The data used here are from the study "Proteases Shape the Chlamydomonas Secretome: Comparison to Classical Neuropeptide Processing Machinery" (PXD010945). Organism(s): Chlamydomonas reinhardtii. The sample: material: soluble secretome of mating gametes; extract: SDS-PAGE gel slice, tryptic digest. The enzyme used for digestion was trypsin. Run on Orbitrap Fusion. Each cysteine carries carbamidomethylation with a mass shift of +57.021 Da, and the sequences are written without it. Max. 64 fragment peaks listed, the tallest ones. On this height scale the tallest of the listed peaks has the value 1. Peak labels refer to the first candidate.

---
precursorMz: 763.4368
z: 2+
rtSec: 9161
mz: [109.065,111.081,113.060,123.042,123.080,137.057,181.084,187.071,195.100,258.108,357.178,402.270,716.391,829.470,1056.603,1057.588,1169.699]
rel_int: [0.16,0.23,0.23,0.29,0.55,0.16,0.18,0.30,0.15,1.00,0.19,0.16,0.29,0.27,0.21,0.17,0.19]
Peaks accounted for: [(187.071, "b2"), (258.108, "b3"), (357.178, "b4"), (402.270, "y4"), (716.391, "y8"), (829.470, "y9"), (1056.603, "y11"), (1169.699, "y12")]
ID: DAAVLNLLGDAAAALK (very likely)
Modifications: none
Formula: C67H116N18O22
Theoretical neutral mass: 1524.8512 Da
Bond coverage: 7 of 15
Protein match: Exportin-T (CHLRE_12g496200v5, A0A2K3D3L2)
Protein positions: 1115-1130
Protein's organism: Chlamydomonas reinhardtii
Residues whose order the peaks leave open: D1-A2, N6-L7, G9-A12, A13-K16